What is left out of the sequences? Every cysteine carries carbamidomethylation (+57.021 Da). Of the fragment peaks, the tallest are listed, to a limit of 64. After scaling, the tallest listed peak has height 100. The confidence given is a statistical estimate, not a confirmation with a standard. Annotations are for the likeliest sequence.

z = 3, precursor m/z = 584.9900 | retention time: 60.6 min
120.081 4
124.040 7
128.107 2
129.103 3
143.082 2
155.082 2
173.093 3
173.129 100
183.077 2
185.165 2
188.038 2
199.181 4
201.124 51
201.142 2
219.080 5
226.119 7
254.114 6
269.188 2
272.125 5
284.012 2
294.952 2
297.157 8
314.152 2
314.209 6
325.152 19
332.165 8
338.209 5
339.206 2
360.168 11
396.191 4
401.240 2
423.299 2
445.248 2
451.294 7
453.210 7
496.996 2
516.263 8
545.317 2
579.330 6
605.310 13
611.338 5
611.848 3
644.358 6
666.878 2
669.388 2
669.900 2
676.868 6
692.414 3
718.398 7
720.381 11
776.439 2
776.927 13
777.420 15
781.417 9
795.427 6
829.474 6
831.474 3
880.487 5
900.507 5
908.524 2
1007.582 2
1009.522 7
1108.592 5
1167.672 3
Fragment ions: {"y3 +HGF": 360.17, "y5 +GV": 516.26, "y6 +K": 644.36, "y7 +H": 781.42, "y8 +V": 880.49, "y9 +E": 1009.52, "y10 +V": 1108.59, "y11++ +L": 611.34, "y12++ +M": 676.87, "y13++ +S": 720.38, "y14++ +L": 776.93, "b2 +SL": 201.12, "b3 +L": 314.21, "b4 +S": 401.24, "a2": 173.13, "int(SM)": 219.08, "int(LSM-H2O)": 314.15, "int(LSM)": 332.17, "int(LLSM)": 445.25, "imm. F": 120.08}
Plausible peptides:
  SLLSMLVEVHKGVHGF, 99%
Chemical formula: C80H129N21O21S
Theoretical neutral mass: 1751.9393 Da
Precursor mass error: +5.1 ppm
Cleavages seen: 11 of 15
Protein match: Carboxypeptidase D (CPD, O75976)
Protein's organism: Homo sapiens
Precursor neutral mass: 1751.948 Da
Order not fixed by the main ion series: S1-L2, G12-V13, H14-F16

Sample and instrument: Sampled organism(s): Homo sapiens. Precursor fragmentation: HCD.